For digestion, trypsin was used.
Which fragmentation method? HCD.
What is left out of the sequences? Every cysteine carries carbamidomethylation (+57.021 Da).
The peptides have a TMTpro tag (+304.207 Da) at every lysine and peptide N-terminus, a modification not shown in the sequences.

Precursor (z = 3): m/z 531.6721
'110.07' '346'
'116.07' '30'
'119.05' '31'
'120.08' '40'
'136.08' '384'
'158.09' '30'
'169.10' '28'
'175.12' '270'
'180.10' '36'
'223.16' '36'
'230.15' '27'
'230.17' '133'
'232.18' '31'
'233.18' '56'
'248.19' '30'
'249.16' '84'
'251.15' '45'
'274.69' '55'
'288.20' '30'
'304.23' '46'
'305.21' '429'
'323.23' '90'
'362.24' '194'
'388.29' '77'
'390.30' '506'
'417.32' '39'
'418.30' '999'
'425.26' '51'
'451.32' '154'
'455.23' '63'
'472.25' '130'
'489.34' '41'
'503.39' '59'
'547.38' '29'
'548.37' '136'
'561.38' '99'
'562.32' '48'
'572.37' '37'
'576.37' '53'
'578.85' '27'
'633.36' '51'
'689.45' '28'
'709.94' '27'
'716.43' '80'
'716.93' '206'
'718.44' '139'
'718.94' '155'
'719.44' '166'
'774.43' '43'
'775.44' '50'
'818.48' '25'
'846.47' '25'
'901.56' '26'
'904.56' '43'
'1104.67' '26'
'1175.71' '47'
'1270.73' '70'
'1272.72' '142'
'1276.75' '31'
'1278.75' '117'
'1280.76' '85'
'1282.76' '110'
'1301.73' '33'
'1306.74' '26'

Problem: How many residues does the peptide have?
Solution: The peptide is 9 residues long.

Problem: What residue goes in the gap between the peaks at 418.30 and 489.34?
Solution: Subtraction gives 71.04, which matches the residue mass of alanine (A) (71.04).

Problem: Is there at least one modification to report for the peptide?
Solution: No reportable modification.

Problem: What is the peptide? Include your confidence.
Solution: LASLKPAER
Match probability: 0.99

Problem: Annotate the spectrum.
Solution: 158.09 is y1-NH3 | 175.12 is y1 | 305.21 is tag ion | 390.30 is a1 | 418.30 is b1 | 455.23 is y4-NH3 | 472.25 is y4 | 489.34 is b2 | 548.37 is a3 | 561.38 is b5(2+) | 576.37 is b3 | 689.45 is b4 | 1104.67 is y7 | 1175.71 is y8

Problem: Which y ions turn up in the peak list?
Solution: y1, y4, y7 and y8.